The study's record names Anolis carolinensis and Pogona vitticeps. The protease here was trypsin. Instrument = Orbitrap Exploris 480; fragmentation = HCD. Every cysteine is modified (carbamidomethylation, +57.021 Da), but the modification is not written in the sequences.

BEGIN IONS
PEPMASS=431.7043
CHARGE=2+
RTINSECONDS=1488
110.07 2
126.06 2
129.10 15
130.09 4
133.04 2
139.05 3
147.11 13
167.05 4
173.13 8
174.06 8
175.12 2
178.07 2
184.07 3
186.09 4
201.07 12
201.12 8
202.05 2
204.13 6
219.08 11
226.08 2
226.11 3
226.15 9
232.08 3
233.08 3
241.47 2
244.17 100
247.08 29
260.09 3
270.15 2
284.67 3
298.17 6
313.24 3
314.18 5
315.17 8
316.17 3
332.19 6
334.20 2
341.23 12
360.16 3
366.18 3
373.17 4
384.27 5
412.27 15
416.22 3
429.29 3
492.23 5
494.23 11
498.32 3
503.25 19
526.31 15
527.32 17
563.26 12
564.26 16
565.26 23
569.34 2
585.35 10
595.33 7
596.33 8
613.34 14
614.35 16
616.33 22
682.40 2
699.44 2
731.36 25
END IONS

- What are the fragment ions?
  129.10 -> y_1-H2O | 130.09 -> y_1-NH3 | 147.11 -> y_1 | 219.08 -> a_2 | 226.15 -> y_2-H2O | 244.17 -> y_2 | 247.08 -> b_2 | 260.09 -> internal SGD | 360.16 -> b_3 | 373.17 -> internal DISG | 416.22 -> y_4 | 503.25 -> y_5 | 616.33 -> y_6 | 731.36 -> y_7

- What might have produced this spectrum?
  MDISGDPK
Match confidence: very high
Could also be: nothing close

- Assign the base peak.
  At m/z 244.17 the ion is y_2, which denotes the last 2 residues (PK), charge 1+.

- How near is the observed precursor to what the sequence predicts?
  The calculated m/z equals 431.7024; accordingly, the error equals +4.4 ppm.

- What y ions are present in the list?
  y1, y2, y4, y5, y6 and y7.